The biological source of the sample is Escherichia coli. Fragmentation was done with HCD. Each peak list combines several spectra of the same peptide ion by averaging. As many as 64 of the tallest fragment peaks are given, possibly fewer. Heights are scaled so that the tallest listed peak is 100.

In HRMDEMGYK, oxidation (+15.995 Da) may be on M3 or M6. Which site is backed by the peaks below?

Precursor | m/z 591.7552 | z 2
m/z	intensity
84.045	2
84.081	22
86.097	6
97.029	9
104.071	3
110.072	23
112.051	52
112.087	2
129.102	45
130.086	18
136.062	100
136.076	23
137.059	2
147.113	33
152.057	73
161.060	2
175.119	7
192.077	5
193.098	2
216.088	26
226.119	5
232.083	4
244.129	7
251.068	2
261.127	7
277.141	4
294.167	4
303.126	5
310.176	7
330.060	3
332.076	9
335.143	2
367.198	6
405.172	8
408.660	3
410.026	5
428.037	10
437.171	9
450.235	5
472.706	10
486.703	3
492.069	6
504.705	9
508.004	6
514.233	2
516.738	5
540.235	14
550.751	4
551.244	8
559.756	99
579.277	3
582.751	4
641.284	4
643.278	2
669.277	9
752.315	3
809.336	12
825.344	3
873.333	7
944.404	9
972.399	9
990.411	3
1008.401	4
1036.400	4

The site is M6: HRMDEM[Oxidation]GYK. The modification must be on M6, not on M3, to fit b4 at 540.235, y5 at 643.278 and b5 at 669.277.

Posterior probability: 0.99
Marked peaks:
559.756	precursor-CH4SO++
129.102	y1-H2O
147.113	y1
136.076	imm(Y)
110.072	imm(H)
84.081	imm(K-NH3)
130.086	y1-NH3
540.235	b4
809.336	b7-CH4SO
972.399	b8-CH4SO
669.277	b5
437.171	b7++
873.333	b7
310.176	y2
367.198	y3
450.235	y4-CH4SO
582.751	precursor-H2O++
294.167	b2
277.141	b2-NH3
641.284	a5
1036.400	b8
1008.401	a8
579.277	y5-CH4SO
408.660	b6++
752.315	b6-CH4SO
825.344	y7-CH4SO
84.045	imm(E-H2O)
643.278	y5
112.087	imm(R-NH3)
514.233	y4
335.143	b5++